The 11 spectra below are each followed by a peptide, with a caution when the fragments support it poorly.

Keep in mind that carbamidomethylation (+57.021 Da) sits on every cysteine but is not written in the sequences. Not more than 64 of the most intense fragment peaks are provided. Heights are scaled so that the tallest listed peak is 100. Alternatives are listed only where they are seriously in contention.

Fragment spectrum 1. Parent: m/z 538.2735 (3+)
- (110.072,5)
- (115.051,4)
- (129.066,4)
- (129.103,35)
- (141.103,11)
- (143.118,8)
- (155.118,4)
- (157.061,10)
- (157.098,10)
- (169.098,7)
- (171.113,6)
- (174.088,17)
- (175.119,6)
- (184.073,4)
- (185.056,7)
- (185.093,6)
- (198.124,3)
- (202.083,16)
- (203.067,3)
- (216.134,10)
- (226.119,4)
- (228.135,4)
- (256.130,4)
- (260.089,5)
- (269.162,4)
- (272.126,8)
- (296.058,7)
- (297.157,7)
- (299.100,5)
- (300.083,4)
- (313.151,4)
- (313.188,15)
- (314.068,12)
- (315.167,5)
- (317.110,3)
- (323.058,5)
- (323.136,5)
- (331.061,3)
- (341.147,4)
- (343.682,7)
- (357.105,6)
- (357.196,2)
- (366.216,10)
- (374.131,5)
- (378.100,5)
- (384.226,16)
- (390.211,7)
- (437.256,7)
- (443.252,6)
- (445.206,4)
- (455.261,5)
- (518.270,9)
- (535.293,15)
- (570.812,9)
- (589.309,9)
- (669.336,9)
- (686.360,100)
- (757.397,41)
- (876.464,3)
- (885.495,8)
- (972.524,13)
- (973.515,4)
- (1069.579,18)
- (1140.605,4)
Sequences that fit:
* NSDGVAPSKAPAQGSGR(+14.02)	toss-up
Annotation:
mz,ion
390.21,y4
518.27,y5
589.31,y6
686.36,y7
343.68,y7^2
757.40,y8
885.50,y9
443.25,y9^2
972.52,y10
1069.58,y11
535.29,y11^2
570.81,y12^2
202.08,b2
317.11,b3
374.13,b4
669.34,y7-NH3
184.07,b2-H2O
185.06,b2-NH3
299.10,b3-H2O
300.08,b3-NH3
357.11,b4-NH3
174.09,a2
129.10,internal-GV-CO
141.10,internal-AP-CO
143.12,internal-VA-CO
157.10,internal-GV
169.10,internal-AP
171.11,internal-VA
185.09,internal-PS
198.12,internal-SK-H2O
203.07,internal-SD
216.13,internal-SK
228.14,internal-GVA
256.13,internal-APS
260.09,internal-SDG
272.13,internal-DGV
297.16,internal-PAQ
313.19,internal-PSK
384.23,internal-APSK

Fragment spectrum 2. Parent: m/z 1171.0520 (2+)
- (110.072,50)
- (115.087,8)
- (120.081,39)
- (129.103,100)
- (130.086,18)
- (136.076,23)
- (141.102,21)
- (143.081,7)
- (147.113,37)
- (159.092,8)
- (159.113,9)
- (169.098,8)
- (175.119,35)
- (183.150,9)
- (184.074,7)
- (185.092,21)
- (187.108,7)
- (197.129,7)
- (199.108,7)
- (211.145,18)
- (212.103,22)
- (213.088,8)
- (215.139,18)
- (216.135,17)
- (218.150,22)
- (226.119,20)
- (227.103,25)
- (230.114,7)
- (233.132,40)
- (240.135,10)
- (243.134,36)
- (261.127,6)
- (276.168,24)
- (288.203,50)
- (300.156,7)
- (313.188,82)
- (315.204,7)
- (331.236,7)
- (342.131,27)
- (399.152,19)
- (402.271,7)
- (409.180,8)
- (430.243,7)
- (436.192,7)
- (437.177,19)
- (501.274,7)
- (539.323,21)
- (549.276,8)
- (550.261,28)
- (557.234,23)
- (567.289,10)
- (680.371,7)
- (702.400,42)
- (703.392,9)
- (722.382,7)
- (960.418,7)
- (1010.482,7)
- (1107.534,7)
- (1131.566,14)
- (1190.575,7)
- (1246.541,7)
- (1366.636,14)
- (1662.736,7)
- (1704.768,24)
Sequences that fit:
* IEFPEDGWLQDDSQYDALAK with an M+1 precursor	very likely
* QTSHLLATGADDGEWAVWDLR	long shot
The evidence is split between these peptides.
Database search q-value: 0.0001
Taxon: Neurospora crassa
Annotation (best match):
mz,ion
147.11,y1
218.15,y2
331.24,y3
402.27,y4
1010.48,y9
1366.64,y12
243.13,b2
129.10,y1-H2O
130.09,y1-NH3
215.14,a2
300.16,internal-DAL
342.13,internal-PED
399.15,internal-PEDG
120.08,immonium F
136.08,immonium Y
159.09,immonium W

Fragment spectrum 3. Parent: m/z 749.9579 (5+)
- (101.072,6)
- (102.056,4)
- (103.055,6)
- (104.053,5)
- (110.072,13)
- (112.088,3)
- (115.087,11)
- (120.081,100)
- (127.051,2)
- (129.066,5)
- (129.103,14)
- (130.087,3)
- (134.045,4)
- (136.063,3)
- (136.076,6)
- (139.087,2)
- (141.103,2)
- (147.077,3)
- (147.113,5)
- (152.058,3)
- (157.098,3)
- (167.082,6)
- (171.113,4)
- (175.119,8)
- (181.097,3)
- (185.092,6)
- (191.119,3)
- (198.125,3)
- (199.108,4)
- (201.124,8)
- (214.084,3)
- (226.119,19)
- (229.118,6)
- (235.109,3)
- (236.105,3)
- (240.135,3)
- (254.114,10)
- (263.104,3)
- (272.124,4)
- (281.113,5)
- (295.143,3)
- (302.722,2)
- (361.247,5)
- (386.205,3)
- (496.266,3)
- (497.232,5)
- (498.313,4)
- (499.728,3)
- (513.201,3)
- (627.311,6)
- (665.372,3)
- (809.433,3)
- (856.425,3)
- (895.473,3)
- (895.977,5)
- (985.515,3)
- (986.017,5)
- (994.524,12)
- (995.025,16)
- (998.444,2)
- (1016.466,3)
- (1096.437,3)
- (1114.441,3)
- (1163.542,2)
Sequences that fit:
* VRGNS(+79.97)MSSGSAFPSSPQPTTASNSPFHHTLVHTIK with an M+1 precursor	likely
* VRGNSMS(+79.97)SGSAFPSSPQPTTASNSPFHHTLVHTIK with an M+1 precursor	long shot
* VRGNSMSS(+79.97)GSAFPSSPQPTTASNSPFHHTLVHTIK with an M+1 precursor	long shot
Positional isomers that this scan does not fully resolve.
Taxon: Neurospora crassa
Annotation (best match):
mz,ion
147.11,y1
361.25,y3
498.31,y4
665.37,y11^2
809.43,y14^2
895.47,y16^2
994.52,y18^2
1114.44,b11
129.10,y1-H2O
130.09,y1-NH3
985.52,y18-H2O^2
986.02,y18-NH3^2
120.08,b2-NH3^2
496.27,b5-H3PO4
627.31,b6-H3PO4
513.20,b10-H2O^2
1016.47,b11-H3PO4
1096.44,b11-H2O
1163.54,b12-H3PO4
157.10,internal-PS-CO
167.08,internal-PS-H2O
171.11,internal-PT-CO
181.10,internal-PT-H2O
185.09,internal-PS
198.13,internal-PQ-CO
199.11,internal-PT
226.12,internal-PQ
254.11,internal-PSS-H2O
272.12,internal-PSS
101.07,immonium Q
104.05,immonium M
110.07,immonium H
112.09,immonium R-NH3
895.98,y16^2 13C
995.03,y18^2 13C

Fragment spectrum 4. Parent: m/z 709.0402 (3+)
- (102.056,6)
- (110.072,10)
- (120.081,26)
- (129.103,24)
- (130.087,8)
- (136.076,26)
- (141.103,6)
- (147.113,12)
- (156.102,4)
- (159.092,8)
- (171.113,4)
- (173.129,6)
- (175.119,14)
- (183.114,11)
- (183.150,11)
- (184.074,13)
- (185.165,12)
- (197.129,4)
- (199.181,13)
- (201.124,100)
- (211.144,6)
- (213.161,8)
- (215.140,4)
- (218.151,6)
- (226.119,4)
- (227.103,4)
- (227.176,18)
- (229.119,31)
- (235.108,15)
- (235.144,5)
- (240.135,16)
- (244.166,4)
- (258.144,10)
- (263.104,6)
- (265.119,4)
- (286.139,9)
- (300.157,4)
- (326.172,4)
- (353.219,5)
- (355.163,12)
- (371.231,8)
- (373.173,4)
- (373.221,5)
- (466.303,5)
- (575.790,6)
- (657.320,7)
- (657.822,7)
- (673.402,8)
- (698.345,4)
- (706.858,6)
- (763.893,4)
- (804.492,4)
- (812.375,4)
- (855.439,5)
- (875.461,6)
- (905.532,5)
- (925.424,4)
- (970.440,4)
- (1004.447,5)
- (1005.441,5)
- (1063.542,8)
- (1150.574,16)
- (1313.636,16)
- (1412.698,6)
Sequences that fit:
* DLGSLLLVYSSTSDREGLAK with an M+1 precursor	near certain
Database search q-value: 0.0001
Taxon: Neurospora crassa
Annotation:
mz,ion
147.11,y1
218.15,y2
673.40,y6
875.46,y8
1063.54,y10
1150.57,y11
575.79,y11^2
1313.64,y12
657.32,y12^2
1412.70,y13
706.86,y13^2
229.12,b2
286.14,b3
373.17,b4
129.10,y1-H2O
130.09,y1-NH3
371.23,y4-NH3
698.35,y13-NH3^2
355.16,b4-H2O
201.12,a2
258.14,a3
171.11,internal-LG
185.17,internal-LV-CO
199.18,internal-LL-CO
213.16,internal-LV
227.18,internal-LL
300.16,internal-EGL
102.06,immonium E
136.08,immonium Y
657.82,y12^2 13C

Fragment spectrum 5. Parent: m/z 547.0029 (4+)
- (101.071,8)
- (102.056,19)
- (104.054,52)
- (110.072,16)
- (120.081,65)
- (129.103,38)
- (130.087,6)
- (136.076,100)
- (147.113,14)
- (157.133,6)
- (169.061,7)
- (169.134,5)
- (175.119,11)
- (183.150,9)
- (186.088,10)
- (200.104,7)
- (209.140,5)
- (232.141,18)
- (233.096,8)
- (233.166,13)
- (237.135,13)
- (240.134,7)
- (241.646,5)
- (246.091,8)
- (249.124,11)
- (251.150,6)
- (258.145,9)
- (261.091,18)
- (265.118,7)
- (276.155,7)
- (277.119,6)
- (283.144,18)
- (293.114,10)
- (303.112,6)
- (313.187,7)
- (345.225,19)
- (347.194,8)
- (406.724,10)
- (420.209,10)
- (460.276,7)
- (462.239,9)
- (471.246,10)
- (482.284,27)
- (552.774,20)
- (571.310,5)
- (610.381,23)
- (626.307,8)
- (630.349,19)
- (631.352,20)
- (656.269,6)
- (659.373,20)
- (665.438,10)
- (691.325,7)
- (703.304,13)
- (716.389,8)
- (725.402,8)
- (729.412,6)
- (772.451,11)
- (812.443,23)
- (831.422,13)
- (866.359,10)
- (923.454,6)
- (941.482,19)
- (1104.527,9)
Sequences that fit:
* MNGQELMEFYESDKHLGR with an M+1 precursor	near certain
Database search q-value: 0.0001
Taxon: Neurospora crassa
Annotation:
mz,ion
175.12,y1
232.14,y2
345.23,y3
482.28,y4
241.65,y4^2
610.38,y5
725.40,y6
812.44,y7
406.72,y7^2
941.48,y8
471.25,y8^2
552.77,y9^2
626.31,y10^2
246.09,b2
303.11,b3
462.24,y8-H2O^2
656.27,b6-NH3
186.09,internal-GQ
233.10,internal-ME-CO
249.12,internal-EF-CO
251.15,internal-HL
261.09,internal-ME
265.12,internal-YE-CO
277.12,internal-EF
293.11,internal-YE
101.07,immonium Q
102.06,immonium E
104.05,immonium M
110.07,immonium H
120.08,immonium F
136.08,immonium Y

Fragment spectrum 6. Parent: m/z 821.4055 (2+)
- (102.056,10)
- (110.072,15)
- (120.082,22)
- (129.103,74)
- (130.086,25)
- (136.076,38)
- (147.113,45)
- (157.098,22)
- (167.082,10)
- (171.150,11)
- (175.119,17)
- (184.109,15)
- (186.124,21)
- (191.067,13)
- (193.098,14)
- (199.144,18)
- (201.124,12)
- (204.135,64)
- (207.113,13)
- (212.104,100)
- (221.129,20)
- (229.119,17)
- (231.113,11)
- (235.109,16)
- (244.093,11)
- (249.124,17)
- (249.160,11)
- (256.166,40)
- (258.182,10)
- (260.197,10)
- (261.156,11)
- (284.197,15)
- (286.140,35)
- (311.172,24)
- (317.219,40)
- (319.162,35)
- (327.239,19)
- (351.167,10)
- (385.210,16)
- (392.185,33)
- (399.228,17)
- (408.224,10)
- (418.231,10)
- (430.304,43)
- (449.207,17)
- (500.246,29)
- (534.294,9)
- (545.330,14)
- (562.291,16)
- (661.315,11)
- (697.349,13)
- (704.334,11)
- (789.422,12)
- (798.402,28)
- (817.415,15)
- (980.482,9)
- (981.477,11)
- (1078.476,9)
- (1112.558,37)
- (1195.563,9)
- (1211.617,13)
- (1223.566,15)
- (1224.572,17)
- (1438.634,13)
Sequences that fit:
* LRDDGFLYGGEVDGK with an M+1 precursor	near certain
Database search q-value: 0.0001
Taxon: Neurospora crassa
Annotation:
mz,ion
147.11,y1
204.14,y2
319.16,y3
418.23,y4
661.32,y7
500.25,b4
704.33,b6
817.42,b7
980.48,b8
1223.57,b11
129.10,y1-H2O
130.09,y1-NH3
186.12,y2-H2O
789.42,a7
244.09,internal-GGE
286.14,internal-GEV
102.06,immonium E
120.08,immonium F
136.08,immonium Y
981.48,b8 13C
1224.57,b11 13C

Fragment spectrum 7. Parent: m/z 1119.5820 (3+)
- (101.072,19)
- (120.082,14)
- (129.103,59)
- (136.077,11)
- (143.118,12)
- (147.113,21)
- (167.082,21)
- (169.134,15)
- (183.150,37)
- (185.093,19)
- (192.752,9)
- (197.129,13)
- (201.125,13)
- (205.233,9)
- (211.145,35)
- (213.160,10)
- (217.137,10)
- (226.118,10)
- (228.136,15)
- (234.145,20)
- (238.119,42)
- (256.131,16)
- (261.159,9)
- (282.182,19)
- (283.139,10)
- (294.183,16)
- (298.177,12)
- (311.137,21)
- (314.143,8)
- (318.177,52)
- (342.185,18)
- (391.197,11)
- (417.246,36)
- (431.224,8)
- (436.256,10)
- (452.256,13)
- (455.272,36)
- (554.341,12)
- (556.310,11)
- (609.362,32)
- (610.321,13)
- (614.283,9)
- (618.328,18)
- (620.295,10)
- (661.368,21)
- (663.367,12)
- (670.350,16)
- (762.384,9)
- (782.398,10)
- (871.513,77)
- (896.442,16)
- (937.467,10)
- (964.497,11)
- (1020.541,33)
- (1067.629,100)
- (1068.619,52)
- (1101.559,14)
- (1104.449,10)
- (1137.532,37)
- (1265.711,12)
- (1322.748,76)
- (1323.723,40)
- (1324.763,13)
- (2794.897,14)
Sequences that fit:
* VKESTSSPSAYPGSSPLAATNPSAPVPIMLVGNK with an M+2 precursor	very likely
* VKESTSSPSAYPGSSPLAATN(+0.98)PSAPVPIMLVGNK with an M+1 precursor	long shot
The 1 Da shift has two readings: isotope or deamidation.
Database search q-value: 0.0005
Taxon: Neurospora crassa
Annotation (best match):
mz,ion
147.11,y1
261.16,y2
318.18,y3
417.25,y4
661.37,y6
871.51,y8
436.26,y8^2
1067.63,y10
1322.75,y13
1137.53,b11
129.10,y1-H2O
211.15,b2-NH3
238.12,internal-PSA-H2O
256.13,internal-PSA
282.18,internal-PLA
294.18,internal-PVP
298.18,internal-SPL
342.19,internal-PIM
455.27,internal-PIML
554.34,internal-PIMLV
136.08,immonium Y

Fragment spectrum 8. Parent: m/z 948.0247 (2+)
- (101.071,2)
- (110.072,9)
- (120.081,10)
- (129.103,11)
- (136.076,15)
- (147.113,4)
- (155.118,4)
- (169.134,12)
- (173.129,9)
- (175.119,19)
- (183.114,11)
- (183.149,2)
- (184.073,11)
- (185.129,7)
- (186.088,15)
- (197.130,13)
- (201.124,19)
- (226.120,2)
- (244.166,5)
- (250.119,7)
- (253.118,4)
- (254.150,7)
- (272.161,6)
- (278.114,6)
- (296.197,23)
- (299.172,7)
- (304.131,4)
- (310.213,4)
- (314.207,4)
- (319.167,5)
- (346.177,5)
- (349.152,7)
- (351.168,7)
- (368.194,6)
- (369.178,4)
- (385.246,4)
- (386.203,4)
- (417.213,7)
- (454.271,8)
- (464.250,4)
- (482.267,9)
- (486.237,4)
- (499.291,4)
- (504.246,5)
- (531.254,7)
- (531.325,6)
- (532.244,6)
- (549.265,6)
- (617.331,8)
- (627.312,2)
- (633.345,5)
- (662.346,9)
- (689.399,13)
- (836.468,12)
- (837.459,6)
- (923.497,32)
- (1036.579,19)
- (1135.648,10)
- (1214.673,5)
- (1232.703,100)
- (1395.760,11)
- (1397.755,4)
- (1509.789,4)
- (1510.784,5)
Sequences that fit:
* LSLANYPVISFGTGSLVR with an M+1 precursor	near certain
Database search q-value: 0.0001
Taxon: Neurospora crassa
Annotation:
mz,ion
175.12,y1
531.33,y5
689.40,y7
836.47,y8
923.50,y9
1036.58,y10
1135.65,y11
1232.70,y12
1395.76,y13
1509.79,y14
201.12,b2
314.21,b3
385.25,b4
499.29,b5
662.35,b6
1214.67,y12-H2O
183.11,b2-H2O
296.20,b3-H2O
482.27,b5-NH3
173.13,a2
169.13,internal-PV-CO
185.13,internal-LA
186.09,internal-AN
197.13,internal-PV
250.12,internal-NY-CO
254.15,internal-SLA-H2O
272.16,internal-SLA
278.11,internal-NY
299.17,internal-LAN
310.21,internal-PVI
349.15,internal-ANY
386.20,internal-SLAN
120.08,immonium F
136.08,immonium Y
1510.78,y14 13C

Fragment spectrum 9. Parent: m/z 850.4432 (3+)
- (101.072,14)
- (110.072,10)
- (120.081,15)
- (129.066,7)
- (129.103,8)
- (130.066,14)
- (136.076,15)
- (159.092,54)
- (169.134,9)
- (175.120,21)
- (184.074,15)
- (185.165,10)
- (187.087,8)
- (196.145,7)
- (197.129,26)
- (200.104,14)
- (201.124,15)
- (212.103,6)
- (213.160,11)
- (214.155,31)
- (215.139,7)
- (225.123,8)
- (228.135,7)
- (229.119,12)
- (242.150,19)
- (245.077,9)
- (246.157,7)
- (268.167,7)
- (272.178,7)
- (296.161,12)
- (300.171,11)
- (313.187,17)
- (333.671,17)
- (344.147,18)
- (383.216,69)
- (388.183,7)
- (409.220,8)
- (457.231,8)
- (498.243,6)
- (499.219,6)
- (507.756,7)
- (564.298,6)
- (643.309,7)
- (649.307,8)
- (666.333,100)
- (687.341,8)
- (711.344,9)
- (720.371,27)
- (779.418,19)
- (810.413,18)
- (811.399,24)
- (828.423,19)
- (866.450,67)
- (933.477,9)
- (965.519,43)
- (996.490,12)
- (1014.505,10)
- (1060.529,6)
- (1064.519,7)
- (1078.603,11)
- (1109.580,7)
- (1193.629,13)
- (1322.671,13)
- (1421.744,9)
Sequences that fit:
* QLAQSSNVWLVEDIVSLPADHAR with an M+1 precursor	near certain
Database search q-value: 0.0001
Taxon: Neurospora crassa
Annotation:
mz,ion
175.12,y1
246.16,y2
383.22,y3
498.24,y4
666.33,y6
333.67,y6^2
779.42,y7
866.45,y8
965.52,y9
1078.60,y10
1193.63,y11
1322.67,y12
1421.74,y13
242.15,b2
313.19,b3
828.42,b8
1014.51,b9
649.31,y6-NH3
225.12,b2-NH3
296.16,b3-NH3
711.34,b7-H2O
810.41,b8-H2O
811.40,b8-NH3
996.49,b9-H2O
1109.58,b10-H2O
101.07,a1
214.16,a2
185.17,internal-LV-CO
200.10,internal-AQ
201.12,internal-SL
213.16,internal-LV
229.12,internal-VE
245.08,internal-ED
272.18,internal-WL-CO
300.17,internal-WL
344.15,internal-VED
388.18,internal-SSNV
457.23,internal-LVED
110.07,immonium H
159.09,immonium W

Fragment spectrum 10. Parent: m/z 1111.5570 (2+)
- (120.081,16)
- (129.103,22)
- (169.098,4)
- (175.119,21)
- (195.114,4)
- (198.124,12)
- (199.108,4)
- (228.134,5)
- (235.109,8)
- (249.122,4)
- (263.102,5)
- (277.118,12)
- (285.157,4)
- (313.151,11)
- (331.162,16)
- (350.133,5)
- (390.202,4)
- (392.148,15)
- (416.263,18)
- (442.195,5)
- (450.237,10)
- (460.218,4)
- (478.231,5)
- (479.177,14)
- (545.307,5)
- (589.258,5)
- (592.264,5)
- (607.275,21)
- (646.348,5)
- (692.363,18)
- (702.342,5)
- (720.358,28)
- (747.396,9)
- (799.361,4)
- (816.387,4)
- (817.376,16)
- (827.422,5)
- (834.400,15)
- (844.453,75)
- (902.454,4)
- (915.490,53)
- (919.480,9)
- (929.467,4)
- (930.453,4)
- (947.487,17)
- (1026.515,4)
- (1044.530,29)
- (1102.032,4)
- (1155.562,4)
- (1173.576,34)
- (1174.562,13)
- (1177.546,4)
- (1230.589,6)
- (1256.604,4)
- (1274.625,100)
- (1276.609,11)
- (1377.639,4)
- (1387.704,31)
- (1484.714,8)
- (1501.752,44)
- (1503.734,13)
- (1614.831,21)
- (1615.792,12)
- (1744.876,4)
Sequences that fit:
* KSDFELNITEEAPTTEQLR with an M+1 precursor	near certain
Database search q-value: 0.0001
Taxon: Neurospora crassa
Annotation:
mz,ion
175.12,y1
416.26,y3
545.31,y4
646.35,y5
747.40,y6
844.45,y7
915.49,y8
1044.53,y9
1173.58,y10
1274.63,y11
1387.70,y12
1501.75,y13
1614.83,y14
331.16,b3
478.23,b4
607.28,b5
720.36,b6
834.40,b7
947.49,b8
1377.64,b12
827.42,y7-NH3
1026.52,y9-H2O
1155.56,y10-H2O
1256.60,y11-H2O
1484.71,y13-NH3
198.12,b2-H2O
199.11,b2-NH3
313.15,b3-H2O
460.22,b4-H2O
589.26,b5-H2O
702.34,b6-H2O
816.39,b7-H2O
817.38,b7-NH3
929.47,b8-H2O
930.45,b8-NH3
450.24,a4
692.36,a6
169.10,internal-AP
228.13,internal-LN
235.11,internal-DF-CO
249.12,internal-FE-CO
263.10,internal-DF
277.12,internal-FE
350.13,internal-SDF
390.20,internal-FEL
392.15,internal-DFE
479.18,internal-SDFE
120.08,immonium F

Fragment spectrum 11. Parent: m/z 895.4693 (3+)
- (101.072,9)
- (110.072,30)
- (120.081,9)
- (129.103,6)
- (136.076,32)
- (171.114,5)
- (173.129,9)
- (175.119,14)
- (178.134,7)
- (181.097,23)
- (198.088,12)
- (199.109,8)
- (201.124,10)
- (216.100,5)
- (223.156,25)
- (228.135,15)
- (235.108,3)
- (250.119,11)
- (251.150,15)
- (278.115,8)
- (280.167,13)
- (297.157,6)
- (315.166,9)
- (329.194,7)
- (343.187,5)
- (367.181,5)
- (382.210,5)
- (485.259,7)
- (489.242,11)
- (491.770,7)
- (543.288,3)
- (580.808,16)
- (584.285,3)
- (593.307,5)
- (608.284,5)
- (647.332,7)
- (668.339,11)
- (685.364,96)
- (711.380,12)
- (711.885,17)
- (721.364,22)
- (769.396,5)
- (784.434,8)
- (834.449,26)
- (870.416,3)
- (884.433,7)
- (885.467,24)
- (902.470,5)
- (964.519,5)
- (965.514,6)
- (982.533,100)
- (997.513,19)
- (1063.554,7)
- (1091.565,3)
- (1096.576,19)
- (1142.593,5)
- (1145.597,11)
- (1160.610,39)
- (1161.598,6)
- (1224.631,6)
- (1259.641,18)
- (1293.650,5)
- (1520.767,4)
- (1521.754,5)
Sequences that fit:
* LLNDHQIYVQSINYPTVPVGQER with an M+1 precursor	near certain
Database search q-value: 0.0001
Taxon: Neurospora crassa
Annotation:
mz,ion
175.12,y1
489.24,y4
685.36,y6
343.19,y6^2
784.43,y7
982.53,y9
491.77,y9^2
1145.60,y10
1259.64,y11
593.31,b5
297.16,b5^2
721.36,b6
834.45,b7
997.51,b8
1096.58,b9
1224.63,b10
668.34,y6-NH3
964.52,y9-H2O
965.51,y9-NH3
1293.65,b11-H2O
647.33,b11-H2O^2
171.11,internal-PT-CO
173.13,internal-SI-CO
181.10,internal-PT-H2O
198.09,internal-QS-H2O
199.11,internal-PT
201.12,internal-SI
216.10,internal-QS
228.14,internal-LN
250.12,internal-NY-CO
278.12,internal-NY
315.17,internal-VQS
382.21,internal-PVGQ
101.07,immonium Q
110.07,immonium H
136.08,immonium Y

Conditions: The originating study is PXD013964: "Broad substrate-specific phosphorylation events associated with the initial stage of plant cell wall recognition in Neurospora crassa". The biological material was derived from Neurospora crassa. Digestion of the proteins employed trypsin. Instrument for these spectra: Q Exactive.